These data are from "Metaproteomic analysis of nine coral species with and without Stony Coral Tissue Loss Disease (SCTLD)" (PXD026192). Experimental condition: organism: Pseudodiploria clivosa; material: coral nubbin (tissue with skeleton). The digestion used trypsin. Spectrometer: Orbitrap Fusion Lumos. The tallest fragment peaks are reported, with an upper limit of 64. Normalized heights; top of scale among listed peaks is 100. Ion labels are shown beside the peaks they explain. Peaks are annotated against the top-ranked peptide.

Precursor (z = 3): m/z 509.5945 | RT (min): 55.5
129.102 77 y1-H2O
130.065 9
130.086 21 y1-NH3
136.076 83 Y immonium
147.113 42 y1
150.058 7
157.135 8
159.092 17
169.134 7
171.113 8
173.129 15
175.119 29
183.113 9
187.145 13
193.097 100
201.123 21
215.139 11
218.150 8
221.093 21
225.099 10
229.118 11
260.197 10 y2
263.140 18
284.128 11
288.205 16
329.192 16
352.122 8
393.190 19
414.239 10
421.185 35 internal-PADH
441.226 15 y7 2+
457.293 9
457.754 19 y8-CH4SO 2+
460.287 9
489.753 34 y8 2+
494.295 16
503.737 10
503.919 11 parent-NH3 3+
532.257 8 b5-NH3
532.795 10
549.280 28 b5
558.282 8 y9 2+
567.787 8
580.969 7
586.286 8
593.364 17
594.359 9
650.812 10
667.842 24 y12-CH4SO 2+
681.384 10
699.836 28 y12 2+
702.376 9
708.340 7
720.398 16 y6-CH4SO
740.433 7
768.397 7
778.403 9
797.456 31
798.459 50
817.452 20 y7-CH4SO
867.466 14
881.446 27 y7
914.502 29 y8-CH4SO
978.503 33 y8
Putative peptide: KPADHPPYAE(+14.02)M(+15.99)IK
Estimated probability: 0.80
Next best: another sequence or form - 0.20
Precursor neutral mass: 1525.762 Da